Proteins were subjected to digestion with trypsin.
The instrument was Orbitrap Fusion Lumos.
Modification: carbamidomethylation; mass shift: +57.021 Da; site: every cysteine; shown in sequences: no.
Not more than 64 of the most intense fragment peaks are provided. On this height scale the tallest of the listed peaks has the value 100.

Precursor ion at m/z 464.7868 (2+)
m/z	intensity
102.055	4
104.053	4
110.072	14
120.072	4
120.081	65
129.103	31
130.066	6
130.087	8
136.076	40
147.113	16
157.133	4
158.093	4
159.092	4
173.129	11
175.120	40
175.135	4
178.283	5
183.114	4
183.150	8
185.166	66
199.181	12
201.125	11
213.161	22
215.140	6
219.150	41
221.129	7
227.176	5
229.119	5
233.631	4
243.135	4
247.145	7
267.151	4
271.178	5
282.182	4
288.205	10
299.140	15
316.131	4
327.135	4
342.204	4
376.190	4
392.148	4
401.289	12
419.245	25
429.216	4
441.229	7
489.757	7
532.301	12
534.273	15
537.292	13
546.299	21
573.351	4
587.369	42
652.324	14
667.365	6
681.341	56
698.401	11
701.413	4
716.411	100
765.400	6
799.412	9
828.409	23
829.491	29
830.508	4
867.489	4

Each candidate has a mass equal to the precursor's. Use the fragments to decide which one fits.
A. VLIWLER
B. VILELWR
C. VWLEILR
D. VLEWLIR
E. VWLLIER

D

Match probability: 98%
Annotation: 175.120 is y1, 288.205 is y2, 401.289 is y3, 587.369 is y4, 716.411 is y5, 829.491 is y6, 213.161 is b2, 342.204 is b3, 158.093 is y1-NH3, 271.178 is y2-NH3, 698.401 is y5-H2O, 185.166 is a2, 429.216 is int(LEW), 102.055 is imm E, 159.092 is imm W